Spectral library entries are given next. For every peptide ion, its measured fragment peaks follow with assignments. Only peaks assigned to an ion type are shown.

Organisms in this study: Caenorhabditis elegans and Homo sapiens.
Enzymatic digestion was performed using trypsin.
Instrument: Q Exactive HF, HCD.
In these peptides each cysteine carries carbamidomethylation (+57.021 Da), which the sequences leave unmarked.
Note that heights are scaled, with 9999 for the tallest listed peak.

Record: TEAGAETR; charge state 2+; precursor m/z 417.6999
74.060   4576 a1
84.044   1905 imm. E-H2O
102.055   1677 imm. E
112.086   675 imm. R-NH3
158.092   1635 y1-NH3
175.119   9999 y1
203.102   9992 a2
213.085   725 b2-H2O
231.097   6105 b2
276.166   3545 y2
405.206   609 y3
533.267   1981 y5
604.304   4643 y6
Match confidence: high, 99%